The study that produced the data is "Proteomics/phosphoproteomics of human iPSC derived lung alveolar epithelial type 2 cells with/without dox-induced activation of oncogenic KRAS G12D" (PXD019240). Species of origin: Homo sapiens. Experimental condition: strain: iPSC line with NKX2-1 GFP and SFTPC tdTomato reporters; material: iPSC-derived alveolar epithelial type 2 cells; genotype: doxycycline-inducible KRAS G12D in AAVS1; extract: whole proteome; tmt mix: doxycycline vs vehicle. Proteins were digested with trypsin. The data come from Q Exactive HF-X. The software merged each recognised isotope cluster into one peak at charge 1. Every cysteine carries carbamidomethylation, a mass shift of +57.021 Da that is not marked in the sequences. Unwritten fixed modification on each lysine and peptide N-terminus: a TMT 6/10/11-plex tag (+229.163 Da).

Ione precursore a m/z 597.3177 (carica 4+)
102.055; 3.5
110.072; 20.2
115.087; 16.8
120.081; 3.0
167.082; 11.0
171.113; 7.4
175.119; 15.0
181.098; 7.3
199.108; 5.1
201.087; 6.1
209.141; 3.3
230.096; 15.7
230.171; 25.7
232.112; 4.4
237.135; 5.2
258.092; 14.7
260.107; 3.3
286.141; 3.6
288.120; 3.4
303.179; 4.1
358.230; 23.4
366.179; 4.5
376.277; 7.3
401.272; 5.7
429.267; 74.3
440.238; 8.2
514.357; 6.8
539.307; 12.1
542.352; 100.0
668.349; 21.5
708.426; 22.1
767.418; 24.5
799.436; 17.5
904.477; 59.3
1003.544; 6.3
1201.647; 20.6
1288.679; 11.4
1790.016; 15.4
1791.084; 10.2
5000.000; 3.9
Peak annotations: 542.352: b3, 429.267: b2, 904.477: y7, 230.171: tag ion, 767.418: y6, 358.230: b1, 668.349: y5, 1201.647: y10, 110.072: H immonium, 799.436: b5, 230.096: internal-PC-CO, 175.119: y1, 258.092: internal-PC, 539.307: y4, 1288.679: y11, 440.238: y3, 171.113: internal-VA, 181.098: internal-PT-H2O, 514.357: a3, 1003.544: y8, 201.087: internal-AE, 401.272: a2, 237.135: internal-VH, 199.108: internal-PT, 366.179: internal-HVE, 232.112: internal-CV-CO, 303.179: y2, 286.141: internal-SPT, 102.055: E immonium, 288.120: internal-AES, 260.107: internal-CV, 209.141: internal-VH-CO
What it could be: {"QALPCVAESPTVHVEVHQR": "high"}
Modified residues: only the fixed ones
Mass error: -0.4 ppm
Intensity explained: 86%
Bonds covered: 14 of 18
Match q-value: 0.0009
Source protein: Pachytene checkpoint protein 2 homolog (TRIP13, Q15645)
Taxon: Homo sapiens